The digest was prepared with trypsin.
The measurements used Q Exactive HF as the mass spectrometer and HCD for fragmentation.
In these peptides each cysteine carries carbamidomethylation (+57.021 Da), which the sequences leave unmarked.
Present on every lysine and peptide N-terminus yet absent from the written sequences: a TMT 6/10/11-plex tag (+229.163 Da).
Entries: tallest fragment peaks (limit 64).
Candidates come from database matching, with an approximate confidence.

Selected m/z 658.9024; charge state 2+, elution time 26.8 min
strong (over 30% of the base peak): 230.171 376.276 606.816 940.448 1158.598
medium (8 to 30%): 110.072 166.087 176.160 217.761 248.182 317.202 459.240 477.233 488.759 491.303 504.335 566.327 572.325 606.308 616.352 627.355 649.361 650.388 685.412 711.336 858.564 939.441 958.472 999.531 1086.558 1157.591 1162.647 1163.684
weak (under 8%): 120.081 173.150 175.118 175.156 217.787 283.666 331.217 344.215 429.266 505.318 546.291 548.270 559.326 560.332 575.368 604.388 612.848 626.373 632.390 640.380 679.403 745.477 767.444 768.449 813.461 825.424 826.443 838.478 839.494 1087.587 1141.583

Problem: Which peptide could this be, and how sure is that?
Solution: {"NN[Deamidated]LIQQK": "98%"}

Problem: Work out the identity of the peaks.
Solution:
* 230.171 = intact tag
* 344.215 = b(1)+
* 376.276 = y(1)+
* 459.240 = b(2)+
* 504.335 = y(2)+
* 572.325 = b(3)+
* 632.390 = y(3)+
* 650.388 = p-NH3++
* 685.412 = b(4)+
* 745.477 = y(4)+
* 813.461 = b(5)+
* 858.564 = y(5)+

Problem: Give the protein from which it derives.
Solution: Muscleblind-like protein 1 (Mbnl1, A0A8I6B1J2), residues 85 to 91; the same sequence is also encoded elsewhere (other genes: 3).